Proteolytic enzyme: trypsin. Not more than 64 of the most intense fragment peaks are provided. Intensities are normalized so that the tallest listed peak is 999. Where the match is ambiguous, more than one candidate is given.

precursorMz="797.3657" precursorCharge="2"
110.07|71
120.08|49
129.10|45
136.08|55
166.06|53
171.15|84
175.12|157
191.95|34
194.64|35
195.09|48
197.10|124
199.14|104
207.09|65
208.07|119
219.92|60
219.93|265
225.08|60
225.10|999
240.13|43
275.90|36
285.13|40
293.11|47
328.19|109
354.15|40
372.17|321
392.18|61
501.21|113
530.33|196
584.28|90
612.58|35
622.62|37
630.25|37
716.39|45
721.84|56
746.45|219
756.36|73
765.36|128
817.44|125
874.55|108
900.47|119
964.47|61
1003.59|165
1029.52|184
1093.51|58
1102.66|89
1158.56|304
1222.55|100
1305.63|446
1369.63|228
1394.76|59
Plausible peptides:
1. SHFEEM[+15.9949]TADLLER, confident, 99%
PTMs: oxidation on M6; Chemical formula: C67H104N18O25S; Neutral mass: 1592.717 Da; Order not shown by the fragments: S1-H2, A8-D9, L10-E12
Identified fragments: imm H = 110.07, imm F = 120.08, y1 = 175.12, a2 = 197.10, b2-H2O = 207.09, b2 = 225.10, HF internal = 285.13, b3-H2O = 354.15, b3 = 372.17, b4 = 501.21, y4 = 530.33, b5 = 630.25, y6 = 716.39, p-CH4SO++ = 765.36, y7 = 817.44, y8-CH4SO = 900.47, y8 = 964.47, y9-CH4SO = 1029.52, y9 = 1093.51, y10-CH4SO = 1158.56, y10 = 1222.55, y11-CH4SO = 1305.63, y11 = 1369.63